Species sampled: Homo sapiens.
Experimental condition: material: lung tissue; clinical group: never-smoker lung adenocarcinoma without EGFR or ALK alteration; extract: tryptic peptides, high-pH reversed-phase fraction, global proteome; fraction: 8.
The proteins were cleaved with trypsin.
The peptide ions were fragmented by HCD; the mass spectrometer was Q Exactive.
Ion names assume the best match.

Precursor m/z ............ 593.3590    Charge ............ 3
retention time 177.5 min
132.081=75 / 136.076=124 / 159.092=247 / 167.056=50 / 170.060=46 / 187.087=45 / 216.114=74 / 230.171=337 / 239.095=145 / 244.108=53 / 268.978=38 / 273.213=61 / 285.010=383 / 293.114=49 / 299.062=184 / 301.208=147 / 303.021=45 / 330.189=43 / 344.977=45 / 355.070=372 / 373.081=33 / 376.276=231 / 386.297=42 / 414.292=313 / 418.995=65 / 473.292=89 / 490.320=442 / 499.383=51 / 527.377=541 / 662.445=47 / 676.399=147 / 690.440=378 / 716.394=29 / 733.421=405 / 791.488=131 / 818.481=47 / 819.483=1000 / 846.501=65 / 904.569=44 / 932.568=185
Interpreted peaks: y(1) +K[TMT6plex] = 376.276, y(2) +N = 490.320, y(3) +W = 676.399, y(4) +G = 733.421, y(5) +I = 846.501, b(1) +[TMT6plex]-A = 301.208, b(2) +L = 414.292, b(3) +I = 527.377, b(4) +Y = 690.440, b(5) +E = 819.483, b(6) +I = 932.568, y(2)-17 = 473.292, y(3)-17^2 = 330.189, y(4)-17 = 716.394, a(1) = 273.213, a(2) = 386.297, a(3) = 499.383, a(4) = 662.445, a(5) = 791.488, a(6) = 904.569, internal GW-28 = 216.114, internal GW = 244.108, internal YE = 293.114, Y immonium = 136.076, W immonium = 159.092, cleaved tag = 230.171
Top hit: [TMT6plex]-ALIYEIIGWNK[TMT6plex]
Est. probability: 99%
Runners-up: none
Mods: a TMT 6/10/11-plex tag on the N-terminus and a TMT 6/10/11-plex tag on K11
Elemental formula: C80[13C]8H138N16[15N]2O20
Theoretical neutral mass: 1777.0544 Da
Precursor mass error: +0.4 ppm
Explained intensity: 77%
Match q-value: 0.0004
Protein: Intraflagellar transport protein 70A (IFT70A, Q86WT1)
Species: Homo sapiens
Precursor neutral mass: 1777.055 Da